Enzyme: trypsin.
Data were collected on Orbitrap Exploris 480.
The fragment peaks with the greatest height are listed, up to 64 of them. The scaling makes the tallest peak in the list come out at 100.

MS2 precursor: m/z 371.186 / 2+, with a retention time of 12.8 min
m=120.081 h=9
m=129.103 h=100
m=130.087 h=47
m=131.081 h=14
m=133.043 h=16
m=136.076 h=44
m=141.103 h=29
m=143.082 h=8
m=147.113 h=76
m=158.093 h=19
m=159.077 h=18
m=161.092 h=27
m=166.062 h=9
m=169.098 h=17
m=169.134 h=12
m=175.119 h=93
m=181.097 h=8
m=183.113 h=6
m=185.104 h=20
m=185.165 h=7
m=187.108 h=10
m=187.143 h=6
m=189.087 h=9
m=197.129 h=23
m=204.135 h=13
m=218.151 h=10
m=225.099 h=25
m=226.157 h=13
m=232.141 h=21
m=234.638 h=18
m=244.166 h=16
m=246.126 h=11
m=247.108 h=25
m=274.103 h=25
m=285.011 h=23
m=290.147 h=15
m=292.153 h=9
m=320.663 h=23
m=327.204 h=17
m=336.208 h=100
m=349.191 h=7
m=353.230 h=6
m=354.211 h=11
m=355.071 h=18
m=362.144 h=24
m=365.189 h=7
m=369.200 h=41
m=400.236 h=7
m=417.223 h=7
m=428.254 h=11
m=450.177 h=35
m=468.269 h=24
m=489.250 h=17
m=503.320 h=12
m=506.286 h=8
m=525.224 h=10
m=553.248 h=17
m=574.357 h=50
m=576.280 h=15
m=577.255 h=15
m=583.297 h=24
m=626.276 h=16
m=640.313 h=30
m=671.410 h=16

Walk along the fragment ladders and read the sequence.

Neutral precursor mass: 740.357 Da, from m/z 371.186 at charge 2+.

y series, C-terminal end first, starting from the mass of water plus a proton (19.018):
y1 175.119: +156.101 = R
y2 232.141: +57.022 = G
y3 369.200: +137.059 = H
y4 468.269: +99.069 = V
y5 583.297: +115.028 = D
y6 640.313: +57.016 = G
Step from the final y ion to the whole peptide (MH+): 101.05 = T

Beginning at a proton (1.007), read the b ions from the N-terminus:
b2 159.077: +158.070 = a gap (could be A + S, or G + T, in either order)
b3 274.103: +115.026 = D

The matched sequence, TGDVHGR, has a theoretical mass of 740.357 Da.

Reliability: 99%
Fragment ions: a2 at 131.08; y1-NH3 at 158.09; b2 at 159.08; y1 at 175.12; y2 at 232.14; y4++ at 234.64; b3 at 274.10; y5++ at 292.15; y6++ at 320.66; y3 at 369.20; y4 at 468.27; y5 at 583.30; y6 at 640.31